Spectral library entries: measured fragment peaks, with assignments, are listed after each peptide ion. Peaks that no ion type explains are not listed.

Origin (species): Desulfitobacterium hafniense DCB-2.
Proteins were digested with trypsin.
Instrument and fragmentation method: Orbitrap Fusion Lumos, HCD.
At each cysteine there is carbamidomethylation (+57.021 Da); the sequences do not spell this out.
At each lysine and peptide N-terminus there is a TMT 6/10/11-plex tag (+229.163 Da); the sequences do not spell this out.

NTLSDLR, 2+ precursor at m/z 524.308
> 112.088 13 immonium R-NH3
> 158.094 61 y1-NH3+
> 175.121 256 y1+
> 201.125 16 int LS
> 230.173 124 whole tag
> 271.179 92 y2-NH3+
> 288.206 999 y2+
> 316.222 29 a1+
> 344.217 96 b1+
> 417.270 47 a2+
> 427.255 13 b2-H2O+
> 445.266 146 b2+
> 515.303 13 parent-H2O++
> 530.356 27 a3+
> 558.351 80 b3+
> 603.351 14 y5+
> 617.388 14 a4+
> 627.372 20 b4-H2O+
> 645.383 76 b4+
> 704.400 26 y6+
> 742.400 48 b5-H2O+
> 743.386 34 b5-NH3+
> 760.411 645 b5+
Match probability: 99%

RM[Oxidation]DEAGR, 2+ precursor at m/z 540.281
> 112.088 16 immonium R-NH3
> 158.094 27 y1-NH3+
> 175.121 67 y1+
> 215.116 20 y2-NH3+
> 230.172 28 whole tag
> 303.181 84 y3+
> 386.276 27 b1+
> 414.213 18 y4-H2O+
> 432.224 104 y4+
> 508.283 999 parent-CH4SO++
> 531.277 17 parent-H2O++
> 531.769 36 parent-NH3++
> 547.253 38 y5+
> 584.341 83 b3-CH4SO+
> 630.290 50 y6-CH4SO+
> 713.385 34 b4-CH4SO+
> 841.446 23 b6-CH4SO+
Match probability: 99%

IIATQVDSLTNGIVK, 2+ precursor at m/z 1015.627
> 230.115 33 int TQ
> 230.172 999 whole tag
> 315.262 342 a1+
> 343.257 594 b1+
> 376.279 397 y1+
> 428.347 59 a2+
> 456.342 358 b2+
> 475.349 235 y2+
> 527.380 295 b3+
> 588.433 42 y3+
> 600.433 48 a4+
> 628.428 151 b4+
> 645.455 164 y4+
> 728.493 71 a5+
> 738.476 62 b5-H2O+
> 742.479 37 y5-NH3+
> 756.487 168 b5+
> 759.500 126 y5+
> 855.556 86 b6+
> 856.559 93 b6+ isotope
> 860.549 130 y6+
> 970.585 186 b7+
> 1057.619 138 b8+
> 1060.665 108 y8+
> 1175.691 65 y9+
> 1574.913 40 y13+
> 1575.909 43 y13+ isotope
Match probability: 99%

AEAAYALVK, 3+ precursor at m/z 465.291
> 102.056 109 immonium E
> 136.077 493 immonium Y
> 230.172 926 whole tag
> 235.110 99 int AY
> 301.210 147 b1+
> 376.280 999 y1+
> 430.253 104 b2+
> 475.349 349 y2+
> 501.292 278 b3+
> 572.330 600 b4+
> 588.434 122 y3+
> 735.394 309 b5+
> 806.431 175 b6+
Match probability: 99%

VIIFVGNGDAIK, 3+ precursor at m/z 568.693
> 120.082 296 immonium F
> 172.073 83 int GN
> 229.095 30 int GNG
> 230.172 262 whole tag
> 287.101 36 int NGD
> 301.247 80 a1+
> 329.242 261 b1+
> 344.123 35 int GNGD
> 376.279 999 y1+
> 414.332 40 a2+
> 442.327 505 b2+
> 489.364 477 y2+
> 527.417 59 a3+
> 555.412 843 b3+
> 560.402 347 y3+
> 674.486 110 a4+
> 675.430 91 y4+
> 702.481 827 b4+
> 732.452 105 y5+
> 801.551 180 b5+
> 858.572 114 b6+
> 886.492 62 y7-NH3+
> 903.517 55 y7+
> 1127.639 46 b9-NH3+
> 1144.666 31 b9+
Match probability: 99%

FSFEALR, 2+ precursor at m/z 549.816
> 102.056 112 immonium E
> 120.082 339 immonium F
> 158.094 191 y1-NH3+
> 175.121 886 y1+
> 230.172 965 whole tag
> 271.179 149 y2-NH3+
> 359.243 342 y3+
> 377.242 159 b1+
> 464.275 303 b2+
> 611.344 319 b3+
> 712.393 241 a4+
> 722.388 278 y6+
> 740.388 999 b4+
> 783.430 112 a5+
> 811.425 604 b5+
Match probability: 99%